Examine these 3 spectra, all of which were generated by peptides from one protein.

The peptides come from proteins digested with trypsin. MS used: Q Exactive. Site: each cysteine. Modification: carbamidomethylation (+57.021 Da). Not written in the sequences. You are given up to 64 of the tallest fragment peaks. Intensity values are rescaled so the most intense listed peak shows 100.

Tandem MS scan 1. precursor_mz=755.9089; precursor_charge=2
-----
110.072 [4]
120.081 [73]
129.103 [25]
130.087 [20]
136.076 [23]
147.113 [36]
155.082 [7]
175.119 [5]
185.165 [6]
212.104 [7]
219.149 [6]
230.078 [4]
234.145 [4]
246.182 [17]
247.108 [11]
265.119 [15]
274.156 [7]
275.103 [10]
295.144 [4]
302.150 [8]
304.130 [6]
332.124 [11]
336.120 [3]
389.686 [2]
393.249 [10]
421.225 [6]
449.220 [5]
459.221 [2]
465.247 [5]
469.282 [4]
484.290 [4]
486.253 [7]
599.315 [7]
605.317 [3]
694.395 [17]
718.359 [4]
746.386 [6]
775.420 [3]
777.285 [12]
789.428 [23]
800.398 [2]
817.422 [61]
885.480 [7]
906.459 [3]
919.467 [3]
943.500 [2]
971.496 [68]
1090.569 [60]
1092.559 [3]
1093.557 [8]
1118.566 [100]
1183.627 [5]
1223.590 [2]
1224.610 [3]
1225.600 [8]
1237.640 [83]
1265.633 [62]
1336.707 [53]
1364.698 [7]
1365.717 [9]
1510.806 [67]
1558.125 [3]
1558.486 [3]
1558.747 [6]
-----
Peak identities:
147.113  y1 +K
246.182  y2 +V
393.249  y3 +F
694.395  y6 +PGF
1183.627  y10
484.290  b4
599.315  b5 +D
746.386  b6 +F
817.422  b7 +A
971.496  b9 +PG
486.253  b9++
1118.566  b10 +F
1265.633  b11 +F
1364.698  b12 +V
129.103  y1-H2O
130.087  y1-NH3
800.398  b7-NH3
185.165  a2
789.428  a7
943.500  a9
1090.569  a10
1237.640  a11
1336.707  a12
1510.806  precursor
155.082  PG internal
295.144  FF internal
302.150  PGF internal
449.220  PGFF internal
120.081  Imm-F
ID: VIDRDFAPGFFVK (prob. 0.99)

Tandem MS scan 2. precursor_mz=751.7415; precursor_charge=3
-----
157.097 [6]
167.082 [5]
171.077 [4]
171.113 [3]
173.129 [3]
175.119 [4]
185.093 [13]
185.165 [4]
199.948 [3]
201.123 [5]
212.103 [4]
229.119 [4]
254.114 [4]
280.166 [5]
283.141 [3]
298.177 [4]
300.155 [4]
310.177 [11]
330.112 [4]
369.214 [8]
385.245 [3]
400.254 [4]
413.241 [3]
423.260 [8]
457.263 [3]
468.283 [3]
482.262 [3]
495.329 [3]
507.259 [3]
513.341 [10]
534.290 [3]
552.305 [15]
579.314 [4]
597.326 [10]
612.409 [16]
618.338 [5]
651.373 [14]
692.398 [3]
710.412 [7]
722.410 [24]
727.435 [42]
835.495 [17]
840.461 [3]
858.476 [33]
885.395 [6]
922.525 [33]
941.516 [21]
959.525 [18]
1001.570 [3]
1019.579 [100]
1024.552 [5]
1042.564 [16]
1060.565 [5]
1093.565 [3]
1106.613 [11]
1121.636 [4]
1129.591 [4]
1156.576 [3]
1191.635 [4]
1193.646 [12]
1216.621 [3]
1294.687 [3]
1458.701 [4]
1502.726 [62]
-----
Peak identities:
310.177  y2 +YK
423.260  y3 +L
552.305  y4 +E
651.373  y5 +V
722.410  y6 +A
835.495  y7 +L
922.525  y8 +S
1019.579  y9 +P
1106.613  y10 +S
1193.646  y11 +S
597.326  y11++
1294.687  y12 +T
400.254  b4
513.341  b5 +L
612.409  b6 +V
727.435  b7 +D
858.476  b8 +M
959.525  b9 +T
1060.565  b10 +T
534.290  y4-H2O
1001.570  y9-H2O
495.329  b5-H2O
710.412  b7-NH3
840.461  b8-H2O
941.516  b9-H2O
1042.564  b10-H2O
1129.591  b11-H2O
1216.621  b12-H2O
157.097  SP-CO internal
167.082  SP-H2O internal
171.113  AV internal
173.129  SL-CO internal
185.093  SP internal
201.123  SL internal
229.119  VE internal
280.166  PSL-H2O internal
298.177  PSL internal
300.155  AVE internal
369.214  PSLA internal
385.245  GTIL internal
413.241  LAVE internal
468.283  PSLAV internal
ID: KGTILVDMTTSSPSLAVELYK (prob. 0.99)

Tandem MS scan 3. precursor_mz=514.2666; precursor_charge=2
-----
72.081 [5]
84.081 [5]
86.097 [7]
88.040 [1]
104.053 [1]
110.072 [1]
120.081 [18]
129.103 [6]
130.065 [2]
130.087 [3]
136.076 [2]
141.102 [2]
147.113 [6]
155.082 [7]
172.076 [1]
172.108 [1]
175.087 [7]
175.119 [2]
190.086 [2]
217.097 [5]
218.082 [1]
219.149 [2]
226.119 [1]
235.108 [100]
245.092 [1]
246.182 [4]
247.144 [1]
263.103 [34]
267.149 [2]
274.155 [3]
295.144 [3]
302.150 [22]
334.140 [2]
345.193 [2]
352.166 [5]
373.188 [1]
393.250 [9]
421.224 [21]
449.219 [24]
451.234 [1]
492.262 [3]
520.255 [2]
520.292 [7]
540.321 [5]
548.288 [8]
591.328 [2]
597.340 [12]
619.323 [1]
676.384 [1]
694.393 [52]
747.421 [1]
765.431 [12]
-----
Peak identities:
147.113  y1 +K
246.182  y2 +V
393.250  y3 +F
540.321  y4 +F
597.340  y5 +G
694.393  y6 +P
765.431  y7 +A
263.103  b2 +DF
334.140  b3 +A
129.103  y1-H2O
130.087  y1-NH3
245.092  b2-H2O
88.040  a1
235.108  a2
155.082  PG internal
219.149  FV-CO internal
226.119  APG internal
247.144  FV internal
267.149  FF-CO internal
295.144  FF internal
302.150  PGF internal
352.166  GFF internal
373.188  FAPG internal
449.219  PGFF internal
451.234  GFFV internal
548.288  PGFFV internal
72.081  Imm-V
84.081  Imm-K-NH3
120.081  Imm-F
ID: DFAPGFFVK (prob. 0.99)

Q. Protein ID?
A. NAD(P)-dependent oxidoreductase (ykwC, A0A0B7GUF0, Treponema phagedenis).

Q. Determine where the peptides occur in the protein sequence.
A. KGTILVDMTTSSPSLAVELYK (91-111), VIDRDFAPGFFVK (227-239), DFAPGFFVK (231-239).

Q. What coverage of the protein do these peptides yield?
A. A total of 34 of 293 residues (12%).